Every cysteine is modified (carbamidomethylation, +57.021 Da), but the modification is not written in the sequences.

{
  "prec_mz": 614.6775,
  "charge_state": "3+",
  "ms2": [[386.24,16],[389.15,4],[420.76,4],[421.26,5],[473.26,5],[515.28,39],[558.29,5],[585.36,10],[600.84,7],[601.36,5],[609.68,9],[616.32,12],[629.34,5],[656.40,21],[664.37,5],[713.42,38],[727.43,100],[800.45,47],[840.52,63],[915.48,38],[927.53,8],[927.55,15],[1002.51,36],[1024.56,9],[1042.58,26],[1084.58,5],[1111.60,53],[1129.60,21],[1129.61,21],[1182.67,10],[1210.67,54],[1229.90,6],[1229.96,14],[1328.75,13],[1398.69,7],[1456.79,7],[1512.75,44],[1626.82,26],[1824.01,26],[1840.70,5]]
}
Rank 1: KELK(hib)AAISDSVVEPAAK
Confidence in the match: 85%
Other contenders: K(hib)ELKAAISDSVVEPAAK - 5%
Modified residues: hydroxyisobutyrylation on K4 | Calculated mass: 1841.0146 Da | Precursor mass error: -2.1 ppm | Intensity explained: 73% | Bond coverage: 9 of 16 | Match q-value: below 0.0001
Peak assignments for the first candidate: y4 at 386.24; b7^2+ at 420.76; y5 at 515.28; y11^2+ at 558.29; b4 at 585.36; y13^2+ at 629.34; b5 at 656.40; b12^2+ at 664.37; y7 at 713.42; b6 at 727.43; y8 at 800.45; b7 at 840.52; y9 at 915.48; b8 at 927.55; y10 at 1002.51; b9-H2O at 1024.56; b9 at 1042.58; b10-H2O at 1111.60; b10 at 1129.61; b11-H2O at 1210.67; b13 at 1456.79

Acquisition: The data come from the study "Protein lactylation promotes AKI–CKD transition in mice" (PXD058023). The sample was sourced from Mus musculus. Experimental condition: material: kidney. The proteins underwent trypsin digestion. Acquisition was done on timsTOF Pro. Peaks come from MaxQuant's processed lists, in which most multiply charged fragments are given as 1+.